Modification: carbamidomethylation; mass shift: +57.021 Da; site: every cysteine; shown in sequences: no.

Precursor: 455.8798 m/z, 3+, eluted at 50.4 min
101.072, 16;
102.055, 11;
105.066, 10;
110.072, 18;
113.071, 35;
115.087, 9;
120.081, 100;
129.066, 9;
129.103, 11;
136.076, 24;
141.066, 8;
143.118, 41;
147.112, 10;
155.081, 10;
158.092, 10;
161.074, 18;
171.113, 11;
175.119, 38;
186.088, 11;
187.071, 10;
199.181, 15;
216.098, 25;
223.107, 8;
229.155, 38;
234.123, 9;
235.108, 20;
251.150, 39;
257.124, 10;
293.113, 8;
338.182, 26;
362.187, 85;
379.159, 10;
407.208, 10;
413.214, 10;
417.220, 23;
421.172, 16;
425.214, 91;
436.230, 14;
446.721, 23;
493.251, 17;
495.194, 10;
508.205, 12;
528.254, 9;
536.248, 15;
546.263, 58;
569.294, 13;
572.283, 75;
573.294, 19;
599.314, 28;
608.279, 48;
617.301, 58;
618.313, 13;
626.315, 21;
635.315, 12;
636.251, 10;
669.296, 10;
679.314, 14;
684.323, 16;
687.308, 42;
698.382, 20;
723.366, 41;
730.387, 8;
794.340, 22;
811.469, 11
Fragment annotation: y(1) at 175.119, y(2) at 338.182, y(3) at 425.214, y(4) at 572.283, y(5) at 687.308, b(2) at 251.150, b(5) at 436.230, b(6) at 493.251, b(7) at 608.279, b(8) at 679.314, b(9) at 794.340, y(1)-NH3 at 158.092, y(3)-H2O at 407.208, y(5)-H2O at 669.296, GA-CO internal at 101.072, GA internal at 129.066, GGA internal at 186.088, DA internal at 187.071, FS internal at 235.108, ADFS internal at 421.172, imm. H at 110.072, imm. F at 120.081, imm. Y at 136.076
Top candidate: LHGGAGDADFSYR
Reliability: secure
Intensity explained: 46%
Cleavages seen: 9 of 12
Source protein: Chloride channel CLIC-like protein 1 (Clcc1, Q99LI2)
Location: 389-401
Probably mixed in: AVEAGQLVSVHEK, 3+, precursor 456.25. Ions: y(1) at 147.112, b(2) at 171.113, y(3) at 413.214, y(5) at 599.314, y(6) at 698.382, y(7) at 811.469

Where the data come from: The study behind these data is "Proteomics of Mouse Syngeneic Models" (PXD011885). The sample is from Mus musculus. Experimental condition: strain: EMT6; tumor type: breast cancer; extract: membrane-enriched fraction. Protease for the digest: trypsin. Recorded with HCD fragmentation (instrument: Q Exactive).